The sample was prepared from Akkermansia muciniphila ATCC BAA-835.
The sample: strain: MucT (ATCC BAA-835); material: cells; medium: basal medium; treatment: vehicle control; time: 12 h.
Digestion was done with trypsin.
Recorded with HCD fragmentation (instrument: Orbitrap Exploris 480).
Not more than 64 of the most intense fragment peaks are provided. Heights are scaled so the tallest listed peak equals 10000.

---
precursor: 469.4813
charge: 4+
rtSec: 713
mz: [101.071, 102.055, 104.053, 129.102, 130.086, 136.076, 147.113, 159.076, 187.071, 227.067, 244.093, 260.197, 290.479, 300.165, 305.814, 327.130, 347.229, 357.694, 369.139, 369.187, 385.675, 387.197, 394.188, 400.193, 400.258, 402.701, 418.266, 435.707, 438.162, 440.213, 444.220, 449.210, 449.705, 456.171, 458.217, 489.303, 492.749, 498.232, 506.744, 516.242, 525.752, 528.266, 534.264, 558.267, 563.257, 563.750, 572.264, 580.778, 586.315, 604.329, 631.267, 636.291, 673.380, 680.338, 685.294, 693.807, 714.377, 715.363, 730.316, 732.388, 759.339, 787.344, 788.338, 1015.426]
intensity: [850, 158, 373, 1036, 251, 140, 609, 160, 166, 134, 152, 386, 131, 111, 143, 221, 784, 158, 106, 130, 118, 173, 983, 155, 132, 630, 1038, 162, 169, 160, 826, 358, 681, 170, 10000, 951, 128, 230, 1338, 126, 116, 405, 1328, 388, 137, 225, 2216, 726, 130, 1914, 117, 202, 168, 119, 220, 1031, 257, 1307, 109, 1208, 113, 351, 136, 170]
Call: KGGGSEDRQPMQDAASLK
P(correct): 99%
Close rivals: none in contention
Calculated mass: 1873.8952 Da; Mass error: +0.5 ppm; Bond coverage: 14 of 17; Protein's organism: Akkermansia muciniphila; Precursor neutral mass: 1873.896 Da; Order not fixed by the main ion series: K1-G4
Peak identities: b9^2 458.217, b11^2 572.264, y6 604.329, b10^2 506.744, y7-17 715.363, y7 732.388, y4 418.266, y1-18 129.102, b13^2 693.807, b8^2 394.188, y5 489.303, immonium Q 101.071, y3 347.229, b9-17^2 449.705, y1 147.113, y2 260.197, immonium M 104.053, b9-18^2 449.210, y7-18 714.377, y1-17 130.086, b6-18 498.232, b11-17^2 563.750, b13-17^2 685.294, b12^2 636.291, b5 387.197, internal-DA 187.071, internal-AS 159.076, y7-18^2 357.694, immonium E 102.055, internal-DRQ 400.193, internal-QD 244.093, b9^3 305.814, b11-18^2 563.257, y4-18 400.258, b5-18 369.187, y6-18 586.315, b6 516.242, y12^2 680.338, b8-17^2 385.675, b7 631.267, b4 300.165